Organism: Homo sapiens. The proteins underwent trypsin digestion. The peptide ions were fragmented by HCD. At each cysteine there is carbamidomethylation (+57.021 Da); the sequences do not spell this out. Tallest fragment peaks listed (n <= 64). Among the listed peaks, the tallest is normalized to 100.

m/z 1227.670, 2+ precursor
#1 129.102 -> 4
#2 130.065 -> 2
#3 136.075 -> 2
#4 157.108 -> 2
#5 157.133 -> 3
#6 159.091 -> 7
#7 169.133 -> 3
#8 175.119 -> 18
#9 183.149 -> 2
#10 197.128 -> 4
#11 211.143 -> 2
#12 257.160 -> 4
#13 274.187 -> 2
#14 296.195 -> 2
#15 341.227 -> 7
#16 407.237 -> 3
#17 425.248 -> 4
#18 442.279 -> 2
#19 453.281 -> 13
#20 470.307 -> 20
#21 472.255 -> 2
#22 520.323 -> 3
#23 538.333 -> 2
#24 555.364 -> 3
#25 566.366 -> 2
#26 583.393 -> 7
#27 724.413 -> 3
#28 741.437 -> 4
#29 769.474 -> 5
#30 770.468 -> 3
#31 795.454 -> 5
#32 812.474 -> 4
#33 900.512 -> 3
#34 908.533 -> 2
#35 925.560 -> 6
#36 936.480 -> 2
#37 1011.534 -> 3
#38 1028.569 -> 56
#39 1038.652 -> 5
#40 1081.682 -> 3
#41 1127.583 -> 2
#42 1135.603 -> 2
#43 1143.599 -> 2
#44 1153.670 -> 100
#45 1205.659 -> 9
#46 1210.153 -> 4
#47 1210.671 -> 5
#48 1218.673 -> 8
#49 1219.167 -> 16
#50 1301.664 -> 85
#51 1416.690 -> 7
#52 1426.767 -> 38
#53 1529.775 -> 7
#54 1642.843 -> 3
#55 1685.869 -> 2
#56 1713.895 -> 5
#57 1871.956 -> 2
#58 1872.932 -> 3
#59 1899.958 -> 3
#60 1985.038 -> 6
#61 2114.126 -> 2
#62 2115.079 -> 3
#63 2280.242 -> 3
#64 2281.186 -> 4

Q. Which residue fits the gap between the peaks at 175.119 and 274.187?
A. The separation is 99.068, consistent with valine (V) at residue mass 99.068.

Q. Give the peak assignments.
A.
157.108 → y1-18
157.133 → a2
159.091 → imm(W)
169.133 → internal PV-28
175.119 → y1
183.149 → internal LP-28
197.128 → internal PV
211.143 → internal LP
257.160 → y2-17
274.187 → y2
296.195 → internal PVV
341.227 → b3
425.248 → b4-17
442.279 → b4
453.281 → y4-17
470.307 → y4
472.255 → internal TLWA
538.333 → b5-17
555.364 → b5
566.366 → y5-17
583.393 → y5
724.413 → b6-17
741.437 → b6
769.474 → y6
795.454 → b7-17
812.474 → b7
900.512 → y7
908.533 → b8-17
925.560 → b8
936.480 → b16(2+)
1011.534 → y8-17
1028.569 → y8
1038.652 → b9
1135.603 → y19(2+)
1143.599 → y9
1153.670 → b10
1210.671 → b11
1218.673 → precursor-18(2+)
1219.167 → precursor-17(2+)
1301.664 → y11
1416.690 → y12
1426.767 → b13
1529.775 → y13
1642.843 → y14
1685.869 → b15
1713.895 → y15
1871.956 → b16
1899.958 → y16
1985.038 → b17
2114.126 → y18
2280.242 → b20

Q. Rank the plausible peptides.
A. AIRTLWAILDGTDQMWLPVVR
How sure: 0.99
Not ruled out: none